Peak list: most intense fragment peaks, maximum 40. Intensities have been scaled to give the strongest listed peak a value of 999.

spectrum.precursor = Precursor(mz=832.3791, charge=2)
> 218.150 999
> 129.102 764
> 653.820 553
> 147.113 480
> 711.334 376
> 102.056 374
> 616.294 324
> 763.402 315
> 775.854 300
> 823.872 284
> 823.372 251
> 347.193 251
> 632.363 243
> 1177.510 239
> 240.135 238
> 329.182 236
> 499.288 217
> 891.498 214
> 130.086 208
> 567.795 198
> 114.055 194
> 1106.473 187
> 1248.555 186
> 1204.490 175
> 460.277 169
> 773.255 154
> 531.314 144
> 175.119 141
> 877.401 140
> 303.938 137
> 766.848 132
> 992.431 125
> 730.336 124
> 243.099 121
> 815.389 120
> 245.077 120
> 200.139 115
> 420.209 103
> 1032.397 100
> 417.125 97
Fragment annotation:
mz,ion
147.113,y1 +K
218.150,y2 +A
347.193,y3 +E
460.277,y4 +L
531.314,y5 +A
632.363,y6 +T
763.402,y7 +M
891.498,y8 +K
567.795,y10^2 +NE
653.820,y12^2 +GD
1032.397,b9
1204.490,b11 +TA
129.102,y1-18
130.086,y1-17
200.139,y2-18
329.182,y3-18
766.848,y14-17^2
823.372,precursor-18^2
823.872,precursor-17^2
102.056,imm. E
Suggested sequence: [Carbamyl]-AENGDNEKMTALEAK
Assignment confidence: 85%
Runners-up: something else (15%)
Elemental formula: C66H110N20O28S; Share of listed intensity explained: 63%; Order not fixed by the main ion series: A1-N3, G4-D5, N6-E7

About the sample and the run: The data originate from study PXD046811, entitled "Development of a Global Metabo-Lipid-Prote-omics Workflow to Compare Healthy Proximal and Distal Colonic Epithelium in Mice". The sample derives from Mus musculus. Recorded for this sample: genotype: wild type; health: healthy. Digestion: trypsin. Acquisition: HCD on Q Exactive HF-X.